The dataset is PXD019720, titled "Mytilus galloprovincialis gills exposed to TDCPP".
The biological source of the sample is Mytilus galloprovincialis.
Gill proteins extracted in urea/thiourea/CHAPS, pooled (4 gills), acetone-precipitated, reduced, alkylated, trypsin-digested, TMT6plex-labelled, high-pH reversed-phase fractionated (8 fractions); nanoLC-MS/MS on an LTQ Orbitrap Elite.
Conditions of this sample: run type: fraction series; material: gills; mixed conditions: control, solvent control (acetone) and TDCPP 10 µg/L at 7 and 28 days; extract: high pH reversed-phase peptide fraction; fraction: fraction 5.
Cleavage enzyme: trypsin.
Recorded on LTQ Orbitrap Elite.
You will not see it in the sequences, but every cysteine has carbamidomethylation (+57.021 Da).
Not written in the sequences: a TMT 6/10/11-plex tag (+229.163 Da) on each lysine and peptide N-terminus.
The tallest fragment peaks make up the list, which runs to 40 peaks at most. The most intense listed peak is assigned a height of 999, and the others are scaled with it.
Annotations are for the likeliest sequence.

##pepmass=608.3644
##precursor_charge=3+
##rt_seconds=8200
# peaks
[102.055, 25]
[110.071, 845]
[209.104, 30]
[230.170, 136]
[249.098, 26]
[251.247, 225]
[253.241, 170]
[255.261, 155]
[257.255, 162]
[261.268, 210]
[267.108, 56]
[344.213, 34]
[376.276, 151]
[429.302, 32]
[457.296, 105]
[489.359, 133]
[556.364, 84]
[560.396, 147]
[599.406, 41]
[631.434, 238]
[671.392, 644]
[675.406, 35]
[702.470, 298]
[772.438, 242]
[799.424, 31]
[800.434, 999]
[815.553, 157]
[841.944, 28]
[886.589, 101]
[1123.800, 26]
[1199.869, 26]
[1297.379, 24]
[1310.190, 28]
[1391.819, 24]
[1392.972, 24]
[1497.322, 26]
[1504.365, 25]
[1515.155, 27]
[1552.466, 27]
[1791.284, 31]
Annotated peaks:
mz,ion
376.276,y1 +K
489.359,y2 +L
560.396,y3 +A
631.434,y4 +A
702.470,y5 +A
815.553,y6 +L
886.589,y7 +A
344.213,b2 +GG
457.296,b3 +L
556.364,b4 +V
671.392,b5 +D
800.434,b6 +E
429.302,a3
772.438,a6
209.104,int(HA)
249.098,int(EH-H2O)
267.108,int(EH)
102.055,imm(E)
110.071,imm(H)
230.170,intact tag
Candidate peptides: {"GGLVDEHALAAALK": "99%"}
Elemental formula: C76[13C]8H141N19[15N]2O23 | Theoretical neutral mass: 1822.0718 Da | Precursor error: -0.3 ppm | Matched intensity: 77% | Backbone bonds with an ion: 12 of 13 | Protein match: C-terminal-binding protein 2 (MGAL_10B051671, A0A8B6H0Z8) | Measured neutral mass: 1822.071 Da | Residues the ladder does not order: G1-G2